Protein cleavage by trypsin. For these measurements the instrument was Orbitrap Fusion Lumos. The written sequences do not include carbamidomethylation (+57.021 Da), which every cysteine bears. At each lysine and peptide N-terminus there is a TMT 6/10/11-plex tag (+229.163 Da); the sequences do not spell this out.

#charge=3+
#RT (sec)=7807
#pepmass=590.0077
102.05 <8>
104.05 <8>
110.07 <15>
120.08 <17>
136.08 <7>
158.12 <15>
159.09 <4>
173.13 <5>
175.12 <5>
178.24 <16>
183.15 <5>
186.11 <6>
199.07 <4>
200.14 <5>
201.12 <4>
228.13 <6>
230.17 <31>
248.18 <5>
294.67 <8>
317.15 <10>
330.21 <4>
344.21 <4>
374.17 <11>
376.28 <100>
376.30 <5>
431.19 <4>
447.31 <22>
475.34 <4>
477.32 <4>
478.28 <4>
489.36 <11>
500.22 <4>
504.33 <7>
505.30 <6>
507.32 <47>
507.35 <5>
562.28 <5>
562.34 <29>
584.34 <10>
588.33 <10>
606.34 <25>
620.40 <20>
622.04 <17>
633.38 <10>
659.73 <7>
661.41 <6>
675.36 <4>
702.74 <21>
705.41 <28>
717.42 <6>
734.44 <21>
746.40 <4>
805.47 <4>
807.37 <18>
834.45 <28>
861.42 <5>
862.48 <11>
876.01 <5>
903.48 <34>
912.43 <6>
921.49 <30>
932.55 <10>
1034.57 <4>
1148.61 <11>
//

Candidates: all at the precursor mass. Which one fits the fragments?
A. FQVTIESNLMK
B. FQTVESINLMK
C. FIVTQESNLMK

Final answer: B, FQTVESINLMK.

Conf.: 0.99
Fragment matches:
| m/z | ion |
|---|---|
| 376.28 | y1 |
| 507.32 | y2 |
| 620.40 | y3 |
| 734.44 | y4 |
| 505.30 | b2 |
| 606.34 | b3 |
| 705.41 | b4 |
| 834.45 | b5 |
| 921.49 | b6 |
| 1034.57 | b7 |
| 1148.61 | b8 |
| 717.42 | y4-NH3 |
| 588.33 | b3-H2O |
| 903.48 | b6-H2O |
| 173.13 | TV-CO internal |
| 200.14 | IN-CO internal |
| 201.12 | TV internal |
| 228.13 | IN internal |
| 102.05 | E immonium |
| 104.05 | M immonium |
| 120.08 | F immonium |
| 230.17 | whole tag |